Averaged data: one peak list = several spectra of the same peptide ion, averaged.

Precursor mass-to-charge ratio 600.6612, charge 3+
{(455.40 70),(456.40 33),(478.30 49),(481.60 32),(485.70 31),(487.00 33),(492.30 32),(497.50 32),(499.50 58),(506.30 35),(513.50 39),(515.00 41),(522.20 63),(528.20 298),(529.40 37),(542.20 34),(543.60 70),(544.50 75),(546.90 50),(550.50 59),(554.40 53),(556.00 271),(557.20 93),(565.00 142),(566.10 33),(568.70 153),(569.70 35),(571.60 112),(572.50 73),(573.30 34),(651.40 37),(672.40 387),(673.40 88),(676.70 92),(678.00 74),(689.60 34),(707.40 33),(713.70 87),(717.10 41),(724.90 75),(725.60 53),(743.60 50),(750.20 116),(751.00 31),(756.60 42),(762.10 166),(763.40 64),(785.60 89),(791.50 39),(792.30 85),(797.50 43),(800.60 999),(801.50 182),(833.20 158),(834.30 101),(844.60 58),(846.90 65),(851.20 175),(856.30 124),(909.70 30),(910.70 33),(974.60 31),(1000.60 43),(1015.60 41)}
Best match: VTTFTHLSQLPELWK
Conf.: firm, 98%
Mods: none
Molecular formula: C85H130N20O23
Monoisotopic mass: 1798.9618 Da
From protein: 6-phosphogluconate phosphatase (yieH, P31467)
Position in protein: 199-213
Taxon: Escherichia coli
Assigned peaks: b5 550.50 | b10-H2O++ 556.00 | b10++ 565.00 | y5 672.40 | y5 iso1 673.40 | y11++ 676.70 | y12++ 750.20 | y6 785.60 | y13++ or b7 800.60 | y14++ 851.20 | y8 1000.60 | b9 1015.60

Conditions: Organism(s): Escherichia coli. The data were collected using CID fragmentation. Fragment tolerance: 0.5 m/z.